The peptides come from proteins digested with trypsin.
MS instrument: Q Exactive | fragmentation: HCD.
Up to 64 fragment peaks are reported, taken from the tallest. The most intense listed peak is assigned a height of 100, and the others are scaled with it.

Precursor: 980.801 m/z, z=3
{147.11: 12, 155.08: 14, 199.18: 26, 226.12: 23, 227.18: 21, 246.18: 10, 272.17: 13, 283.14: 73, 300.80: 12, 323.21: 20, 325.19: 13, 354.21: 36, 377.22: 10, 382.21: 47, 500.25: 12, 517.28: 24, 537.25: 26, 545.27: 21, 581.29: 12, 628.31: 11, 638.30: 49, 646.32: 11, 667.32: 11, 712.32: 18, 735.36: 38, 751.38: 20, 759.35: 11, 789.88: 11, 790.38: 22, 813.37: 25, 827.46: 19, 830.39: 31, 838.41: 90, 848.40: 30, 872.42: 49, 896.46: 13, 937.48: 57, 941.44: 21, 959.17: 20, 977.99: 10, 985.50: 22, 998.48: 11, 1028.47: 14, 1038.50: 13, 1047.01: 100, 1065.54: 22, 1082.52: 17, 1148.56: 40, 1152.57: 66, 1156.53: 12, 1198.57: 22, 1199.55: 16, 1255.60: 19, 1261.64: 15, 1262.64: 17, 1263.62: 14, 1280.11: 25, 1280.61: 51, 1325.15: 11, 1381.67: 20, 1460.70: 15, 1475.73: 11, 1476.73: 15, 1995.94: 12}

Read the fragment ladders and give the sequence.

For the precursor at m/z 980.801 in charge state 3+, the neutral mass is 2939.381 Da.

Starting from water plus a proton (19.018), the y series reads from the C-terminus:
y1 147.11: +128.09 = K
y2 246.18: +99.07 = V
y3 377.22: +131.04 = M
y4 537.25: +160.03 = C(+57.02)
y5 638.30: +101.05 = T
y6 751.38: +113.08 = L/I
y7 838.41: +87.03 = S
y8 937.48: +99.07 = V
y9 1065.54: +128.06 = Q
y10 1152.57: +87.03 = S
y11 1280.61: +128.04 = Q
y12 1381.67: +101.06 = T
y(n) 1995.94: +614.27 = a stretch of undetermined residues
MH+ - last y ion: 944.45 = a stretch of undetermined residues

Series: b; read from: N-terminus; start: a proton (1.007):
b2 155.08: +154.07 = a mass that would fit G + P
b3 283.14: +128.06 = Q
b4 382.21: +99.07 = V
b5 545.27: +163.06 = Y
b6 646.32: +101.05 = T
b8 848.40: +202.08 = a mass that would fit A + M, or T + T

Across the two ladders, b 848.40 to the complement of y 1995.94: 97.06 = P

Result: <gap 154.07>QVYT<gap 202.08>P<gap 614.27>TQSQVSLTC[+57.0215]MVK, incomplete where a mass is shown. Read L as L or I.

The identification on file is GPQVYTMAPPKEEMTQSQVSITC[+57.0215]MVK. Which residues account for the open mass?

154.07: GP, 154.074 by calculation
202.08: MA, 202.078 by calculation
614.27: PKEEM, 614.273 by calculation
Calculated mass 2939.390 Da; observed 2939.381 Da.

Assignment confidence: 99%
Interpreted peaks:
mz,ion
147.11,y1
155.08,b2
226.12,internal PQ
246.18,y2
283.14,b3
323.21,internal PPK
325.19,internal PQV
354.21,a4
377.22,y3
382.21,b4
517.28,a5
537.25,y4
545.27,b5
581.29,internal PPKEE
628.31,b6-18
638.30,y5
646.32,b6
751.38,y6
759.35,b7-18
830.39,b8-18
838.41,y7
848.40,b8
937.48,y8
941.44,y16-17^2+
998.48,y17^2+
1038.50,y18-17^2+
1047.01,y18^2+
1065.54,y9
1082.52,y19^2+
1152.57,y10
1198.57,y21^2+
1262.64,y11-18
1263.62,y11-17
1280.11,y22^2+
1280.61,y11
1381.67,y12
1995.94,y17
Another precursor seems to contribute: ILEEGM[+15.9949]AARPEHIDVIYLHGYGWPR/3 at m/z 980.16, with b2 227.18, y2 272.17, y6 735.36, y7 872.42, y8 985.50, y9 1148.56, y10 1261.64